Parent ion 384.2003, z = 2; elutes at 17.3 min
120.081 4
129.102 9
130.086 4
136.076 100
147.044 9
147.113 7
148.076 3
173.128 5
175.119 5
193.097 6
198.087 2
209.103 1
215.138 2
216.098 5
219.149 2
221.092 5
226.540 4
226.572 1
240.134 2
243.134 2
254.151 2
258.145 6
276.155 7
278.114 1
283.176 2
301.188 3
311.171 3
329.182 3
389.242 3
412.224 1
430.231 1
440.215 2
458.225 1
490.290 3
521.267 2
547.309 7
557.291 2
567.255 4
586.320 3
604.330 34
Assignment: YGGTLEK - 99%
Modified residues: none
Formula: C34H54N8O12
Backbone bonds with an ion: 6 of 6
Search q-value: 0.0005
Observed mass: 766.386 Da
Fragment ions: 129.102 [y1-H2O] | 130.086 [y1-NH3] | 136.076 [immonium Y] | 147.113 [y1] | 193.097 [a2] | 198.087 [internal-GGT-H2O] | 215.138 [internal-TL] | 216.098 [internal-GGT] | 221.092 [b2] | 243.134 [internal-LE] | 258.145 [y2-H2O] | 276.155 [y2] | 278.114 [b3] | 329.182 [internal-GGTL] | 389.242 [y3] | 490.290 [y4] | 547.309 [y5] | 586.320 [y6-H2O] | 604.330 [y6]

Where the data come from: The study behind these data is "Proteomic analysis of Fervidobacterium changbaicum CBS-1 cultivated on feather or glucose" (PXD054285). The sample was prepared from Fervidobacterium changbaicum. Conditions of this sample: strain: CBS-1; genome: CP026721. Proteins were cut into peptides with trypsin. MS instrument: Orbitrap Exploris 480.